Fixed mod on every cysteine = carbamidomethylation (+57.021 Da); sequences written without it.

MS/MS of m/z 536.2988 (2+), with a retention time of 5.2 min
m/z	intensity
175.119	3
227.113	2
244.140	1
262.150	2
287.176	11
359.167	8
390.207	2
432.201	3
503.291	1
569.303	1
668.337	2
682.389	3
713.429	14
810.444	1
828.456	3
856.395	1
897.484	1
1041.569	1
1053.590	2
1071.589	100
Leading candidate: SRDPLLSQR
Match confidence: 98%
Theoretical neutral mass: 1070.5833 Da; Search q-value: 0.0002
Matched peaks:
175.119	3	y1
227.113	2	b2-NH3
244.140	1	b2
262.150	2	none
287.176	11	none
359.167	8	b3
390.207	2	y3
432.201	3	none
503.291	1	y4
569.303	1	b5
668.337	2	none
682.389	3	b6
713.429	14	y6
810.444	1	y7-H2O
828.456	3	y7
856.395	1	none
897.484	1	b8
1041.569	1	none
1053.590	2	none
1071.589	100	p

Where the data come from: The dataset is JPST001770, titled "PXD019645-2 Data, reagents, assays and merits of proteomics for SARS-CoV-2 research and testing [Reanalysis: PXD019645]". Digested with trypsin. The spectra were recorded on Orbitrap Fusion Lumos.